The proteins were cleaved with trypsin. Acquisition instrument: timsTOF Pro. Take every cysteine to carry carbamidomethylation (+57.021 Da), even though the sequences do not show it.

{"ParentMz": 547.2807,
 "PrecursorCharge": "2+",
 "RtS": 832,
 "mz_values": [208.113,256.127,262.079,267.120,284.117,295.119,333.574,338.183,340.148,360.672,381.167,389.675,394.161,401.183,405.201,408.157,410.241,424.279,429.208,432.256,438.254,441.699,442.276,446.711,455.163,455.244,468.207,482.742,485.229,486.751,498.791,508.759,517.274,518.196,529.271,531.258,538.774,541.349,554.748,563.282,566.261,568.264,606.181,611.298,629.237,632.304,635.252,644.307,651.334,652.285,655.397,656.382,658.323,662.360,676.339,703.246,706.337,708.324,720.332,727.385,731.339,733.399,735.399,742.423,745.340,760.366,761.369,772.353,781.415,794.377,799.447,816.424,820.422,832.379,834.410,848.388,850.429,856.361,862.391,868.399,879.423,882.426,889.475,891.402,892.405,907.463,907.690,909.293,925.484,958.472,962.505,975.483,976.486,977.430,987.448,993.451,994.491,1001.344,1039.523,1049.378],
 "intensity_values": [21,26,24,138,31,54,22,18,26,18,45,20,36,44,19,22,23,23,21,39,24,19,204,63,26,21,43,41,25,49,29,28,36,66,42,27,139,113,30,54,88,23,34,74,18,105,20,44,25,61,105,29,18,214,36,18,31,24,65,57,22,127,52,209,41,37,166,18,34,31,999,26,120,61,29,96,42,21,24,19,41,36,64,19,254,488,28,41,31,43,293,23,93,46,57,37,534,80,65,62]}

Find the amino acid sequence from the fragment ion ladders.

The precursor appears at m/z 547.2807 with charge 2+; its neutral mass is 1092.547 Da.

y series, C-terminal residue first, counted from water plus a proton (19.018):
y 442.276: +423.258 = residues left unassigned
y 541.349: +99.073 = V
y 655.397: +114.048 = N
y 742.423: +87.026 = S
y 799.447: +57.024 = G
y 962.505: +163.058 = Y
Remaining mass between the last y ion and MH+: 131.05 = M

Series: b; read from: N-terminus; start: a proton (1.007):
b 652.285: +651.278 = residues left unassigned
b 848.388: +196.103 = a gap that fits P + V (order open)
Last b ion to whole peptide (MH+, less water): 227.16 = a gap that fits A + R, or K + V (order open)

These steps get as far as MYGSNV[196.103 Da][227.16 Da], leaving the gaps open.

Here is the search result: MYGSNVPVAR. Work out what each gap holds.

196.103 Da is PV, whose residues add up to 196.121.
227.16 Da is AR, whose residues add up to 227.138.
The whole peptide comes to 1092.539 Da, against 1092.547 measured.

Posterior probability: 99%
Assigned peaks: [(799.447, "y(8)"), (962.505, "y(9)"), (742.423, "y(7)"), (442.276, "y(4)"), (538.774, "parent-NH3^2"), (267.120, "a(2)"), (541.349, "y(5)"), (655.397, "y(6)"), (848.388, "b(8)"), (652.285, "b(6)"), (410.241, "NVPV internal"), (635.252, "b(6)-NH3")]